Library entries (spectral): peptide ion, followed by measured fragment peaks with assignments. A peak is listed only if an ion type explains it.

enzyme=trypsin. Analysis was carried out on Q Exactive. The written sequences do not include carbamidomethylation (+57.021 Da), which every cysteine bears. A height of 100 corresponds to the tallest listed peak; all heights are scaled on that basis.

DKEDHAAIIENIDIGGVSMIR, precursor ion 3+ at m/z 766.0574
(175.119,21) [y1+]
(200.140,8) [internal NI-CO]
(214.119,7) [internal GGV]
(215.139,19) [internal IE-CO]
(216.099,4) [internal EN-CO]
(226.119,7) [b2-H2O+]
(228.134,6) [internal NI]
(240.135,5) [internal KE-H2O]
(243.134,7) [internal IE]
(244.094,8) [internal EN]
(258.145,5) [internal KE]
(286.140,5) [internal DIG]
(343.162,5) [internal NID]
(357.178,7) [internal IEN]
(440.712,6) [b8++]
(605.346,5) [y5+]
(618.795,6) [b11++]
(662.365,8) [y6+]
(696.299,8) [b6+]
(719.388,100) [y7+]
(832.475,52) [y8+]
(880.419,45) [b8+]
(947.499,68) [y9+]
(1043.556,5) [y10-NH3+]
(1122.543,16) [b10+]
(1236.590,7) [b11+]
P(correct): 99%

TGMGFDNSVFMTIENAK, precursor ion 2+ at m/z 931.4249
(102.056,9) [imm E]
(104.053,94) [imm M]
(120.081,66) [imm F]
(129.102,36) [y1-H2O+]
(131.081,9) [a2+]
(147.113,32) [y1+]
(159.076,41) [b2+]
(200.139,100) [y2-H2O+]
(201.123,17) [y2-NH3+]
(218.149,9) [y2+]
(332.192,40) [y3+]
(461.236,20) [y4+]
(574.319,19) [y5+]
(675.368,16) [y6+]
(953.467,26) [y8+]
P(correct): 99%